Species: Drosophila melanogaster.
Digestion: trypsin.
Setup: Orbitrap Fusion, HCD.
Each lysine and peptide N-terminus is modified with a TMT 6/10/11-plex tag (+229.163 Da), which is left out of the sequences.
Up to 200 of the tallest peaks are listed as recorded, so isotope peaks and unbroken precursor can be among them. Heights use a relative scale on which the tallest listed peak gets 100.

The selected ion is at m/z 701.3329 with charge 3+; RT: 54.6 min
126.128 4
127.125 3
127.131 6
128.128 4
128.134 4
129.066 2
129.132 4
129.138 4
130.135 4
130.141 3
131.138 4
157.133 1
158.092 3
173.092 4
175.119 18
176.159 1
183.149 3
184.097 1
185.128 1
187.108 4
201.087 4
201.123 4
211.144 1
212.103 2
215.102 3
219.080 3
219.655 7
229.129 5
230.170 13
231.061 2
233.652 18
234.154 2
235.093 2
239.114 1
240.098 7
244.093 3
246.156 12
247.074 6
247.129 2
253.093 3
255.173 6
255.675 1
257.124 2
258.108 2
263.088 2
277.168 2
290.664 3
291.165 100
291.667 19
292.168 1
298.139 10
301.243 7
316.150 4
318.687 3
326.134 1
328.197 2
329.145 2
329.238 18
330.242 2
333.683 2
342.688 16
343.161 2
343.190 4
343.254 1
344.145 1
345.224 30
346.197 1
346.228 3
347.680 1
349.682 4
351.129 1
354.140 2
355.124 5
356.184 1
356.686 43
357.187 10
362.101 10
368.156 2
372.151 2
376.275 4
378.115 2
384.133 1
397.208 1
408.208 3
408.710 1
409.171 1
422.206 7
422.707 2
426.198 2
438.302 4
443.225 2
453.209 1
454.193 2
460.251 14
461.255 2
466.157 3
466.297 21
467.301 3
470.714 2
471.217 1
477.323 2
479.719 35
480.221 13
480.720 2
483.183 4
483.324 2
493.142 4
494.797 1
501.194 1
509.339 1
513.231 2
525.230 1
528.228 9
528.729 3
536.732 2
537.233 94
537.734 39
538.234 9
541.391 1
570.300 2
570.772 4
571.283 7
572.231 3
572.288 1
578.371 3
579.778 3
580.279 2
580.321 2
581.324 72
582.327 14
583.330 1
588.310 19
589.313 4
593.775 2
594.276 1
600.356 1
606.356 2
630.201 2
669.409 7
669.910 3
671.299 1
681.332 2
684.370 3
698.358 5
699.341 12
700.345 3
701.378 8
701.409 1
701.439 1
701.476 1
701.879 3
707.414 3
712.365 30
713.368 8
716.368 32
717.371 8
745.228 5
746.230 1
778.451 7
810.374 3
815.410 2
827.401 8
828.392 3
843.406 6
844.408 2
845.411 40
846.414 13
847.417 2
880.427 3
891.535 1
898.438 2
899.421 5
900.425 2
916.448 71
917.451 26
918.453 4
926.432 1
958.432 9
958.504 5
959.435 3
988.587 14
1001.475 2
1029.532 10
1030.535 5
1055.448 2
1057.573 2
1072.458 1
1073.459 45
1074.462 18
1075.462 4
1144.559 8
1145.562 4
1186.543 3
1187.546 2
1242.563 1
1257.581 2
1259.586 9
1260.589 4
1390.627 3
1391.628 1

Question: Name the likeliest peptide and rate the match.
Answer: VHDMMDDIAEQQDVAR
Probability: 0.99
Other possibilities: nothing close

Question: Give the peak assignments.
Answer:
175.119 → y1
246.156 → y2
345.224 → y3
460.251 → y4
588.310 → y5
716.368 → y6
845.411 → y7
916.448 → y8
1029.532 → y9
1144.559 → y10
1259.586 → y11
1390.627 → y12
329.238 → b1
466.297 → b2
233.652 → b2^2
581.324 → b3
291.165 → b3^2
712.365 → b4
356.686 → b4^2
843.406 → b5
422.206 → b5^2
958.432 → b6
479.719 → b6^2
1073.459 → b7
537.233 → b7^2
1186.543 → b8
593.775 → b8^2
1257.581 → b9
158.092 → y1-NH3
229.129 → y2-NH3
328.197 → y3-NH3
443.225 → y4-NH3
570.300 → y5-H2O
571.283 → y5-NH3
698.358 → y6-H2O
699.341 → y6-NH3
349.682 → y6-H2O^2
827.401 → y7-H2O
898.438 → y8-H2O
899.421 → y8-NH3
1242.563 → y11-NH3
347.680 → b4-H2O^2
470.714 → b6-H2O^2
1055.448 → b7-H2O
528.228 → b7-H2O^2
301.243 → a1
438.302 → a2
684.370 → a4
815.410 → a5
157.133 → int(IA-CO)
173.092 → int(AE-CO)
185.128 → int(IA)
187.108 → int(DV-CO)
201.087 → int(AE)
215.102 → int(DV)
219.080 → int(DM-CO)
231.061 → int(DD)
235.093 → int(MM-CO)
240.098 → int(EQ-H2O)
244.093 → int(QD)
247.074 → int(DM)
253.093 → int(HD)
257.124 → int(QQ)
258.108 → int(EQ)
263.088 → int(MM)
329.145 → int(AEQ)
343.161 → int(QDV)
344.145 → int(DDI)
362.101 → int(MDD)
372.151 → int(QQD)
378.115 → int(DMM)
384.133 → int(HDM)
471.217 → int(QQDV)
493.142 → int(DMMD)
501.194 → int(EQQD)
230.170 → whole tag
126.128 → reporter
127.125 → reporter
127.131 → reporter
128.128 → reporter
128.134 → reporter
129.132 → reporter
129.138 → reporter
130.135 → reporter
130.141 → reporter
131.138 → reporter
234.154 → b2^2 13C
291.667 → b3^2 13C
292.168 → b3^2 13C2
330.242 → b1 13C
346.228 → y3 13C
357.187 → b4^2 13C
422.707 → b5^2 13C
461.255 → y4 13C
467.301 → b2 13C
480.221 → b6^2 13C
480.720 → b6^2 13C2
528.729 → b7-H2O^2 13C
537.734 → b7^2 13C
538.234 → b7^2 13C2
572.288 → y5-NH3 13C
582.327 → b3 13C
583.330 → b3 13C2
589.313 → y5 13C
594.276 → b8^2 13C
700.345 → y6-NH3 13C
713.368 → b4 13C
717.371 → y6 13C
844.408 → b5 13C
846.414 → y7 13C
847.417 → y7 13C2
900.425 → y8-NH3 13C
917.451 → y8 13C
918.453 → y8 13C2
959.435 → b6 13C
1030.535 → y9 13C
1074.462 → b7 13C
1075.462 → b7 13C2
1145.562 → y10 13C
1187.546 → b8 13C
1260.589 → y11 13C
1391.628 → y12 13C

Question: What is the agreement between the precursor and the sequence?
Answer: The calculated m/z comes out at 701.3330, for an error of -0.1 ppm.